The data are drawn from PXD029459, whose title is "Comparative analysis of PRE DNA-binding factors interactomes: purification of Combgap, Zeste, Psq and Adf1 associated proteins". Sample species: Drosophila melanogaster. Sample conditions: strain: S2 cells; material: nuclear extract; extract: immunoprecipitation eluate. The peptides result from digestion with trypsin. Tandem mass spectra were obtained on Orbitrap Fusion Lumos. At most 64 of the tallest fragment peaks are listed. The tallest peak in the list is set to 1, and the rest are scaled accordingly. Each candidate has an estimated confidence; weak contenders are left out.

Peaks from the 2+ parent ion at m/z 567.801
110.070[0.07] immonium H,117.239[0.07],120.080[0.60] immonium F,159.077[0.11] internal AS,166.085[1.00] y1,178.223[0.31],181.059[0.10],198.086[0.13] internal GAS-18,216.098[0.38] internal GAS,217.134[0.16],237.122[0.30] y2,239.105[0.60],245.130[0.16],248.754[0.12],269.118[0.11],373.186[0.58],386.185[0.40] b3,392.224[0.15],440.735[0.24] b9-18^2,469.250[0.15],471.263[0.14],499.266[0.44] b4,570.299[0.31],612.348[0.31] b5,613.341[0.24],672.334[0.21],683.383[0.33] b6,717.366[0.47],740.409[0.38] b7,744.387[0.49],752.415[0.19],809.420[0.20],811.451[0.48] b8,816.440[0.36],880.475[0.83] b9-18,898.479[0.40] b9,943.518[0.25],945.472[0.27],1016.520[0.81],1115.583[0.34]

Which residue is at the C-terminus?
F (phenylalanine).

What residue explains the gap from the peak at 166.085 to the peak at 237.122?
The spacing of 71.037 matches alanine (A), whose residue mass is 71.037.

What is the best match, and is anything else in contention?
FTHILAGASAF
Match confidence: almost certain

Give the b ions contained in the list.
b3, b4, b5, b6, b7, b8 and b9.

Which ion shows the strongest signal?
m/z 166.085 is assigned as y1, that is, the last residue (F), charge 1+.

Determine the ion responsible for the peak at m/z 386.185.
At m/z 386.185: b3, corresponding to the first 3 residues (FTH), charge 1+.